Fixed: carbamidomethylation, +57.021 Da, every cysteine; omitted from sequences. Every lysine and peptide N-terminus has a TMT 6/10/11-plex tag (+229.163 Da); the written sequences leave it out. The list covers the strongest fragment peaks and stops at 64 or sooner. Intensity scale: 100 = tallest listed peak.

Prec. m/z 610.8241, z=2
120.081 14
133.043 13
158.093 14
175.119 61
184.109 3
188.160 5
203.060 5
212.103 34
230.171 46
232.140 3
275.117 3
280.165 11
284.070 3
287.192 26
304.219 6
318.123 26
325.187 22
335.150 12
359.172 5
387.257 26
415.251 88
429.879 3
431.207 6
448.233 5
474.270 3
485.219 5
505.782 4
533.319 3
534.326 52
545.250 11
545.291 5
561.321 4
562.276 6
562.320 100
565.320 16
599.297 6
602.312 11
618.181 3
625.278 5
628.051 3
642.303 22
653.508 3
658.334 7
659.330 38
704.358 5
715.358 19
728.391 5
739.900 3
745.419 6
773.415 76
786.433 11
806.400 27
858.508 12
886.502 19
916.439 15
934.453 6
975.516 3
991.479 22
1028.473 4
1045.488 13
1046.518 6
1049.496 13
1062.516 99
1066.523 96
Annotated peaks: 120.081 = immonium F, 133.043 = immonium C(cam), 158.093 = y(1)-NH3, 175.119 = y(1), 184.109 = internal PN-CO, 212.103 = internal PN, 230.171 = tag ion, 287.192 = b(1), 318.123 = y(2)-NH3, 325.187 = internal PNL, 335.150 = y(2), 359.172 = internal FPN, 387.257 = a(2), 415.251 = b(2), 431.207 = y(3)-NH3, 448.233 = y(3), 485.219 = internal PNLC, 534.326 = a(3), 545.250 = y(4)-NH3, 545.291 = b(3)-NH3, 562.276 = y(4), 562.320 = b(3), 602.312 = p-NH3++, 642.303 = y(5)-NH3, 659.330 = y(5), 745.419 = a(5), 773.415 = b(5), 806.400 = y(6), 858.508 = a(6), 886.502 = b(6), 934.453 = y(7)
First choice: GQFPNLCR (0.99)
Modified residues: only the fixed ones | Formula: C50[13C]4H86N15[15N]O14S | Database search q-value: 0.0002 | Species: Homo sapiens | Order not shown by the fragments: none

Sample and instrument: Taxonomy: Homo sapiens. Recorded for this sample: material: lung tissue; clinical group: never-smoker lung adenocarcinoma without EGFR or ALK alteration; extract: tryptic peptides, high-pH reversed-phase fraction, global proteome; fraction: 1. Enzyme used for proteolysis: trypsin. How were the spectra acquired? On Q Exactive, using HCD.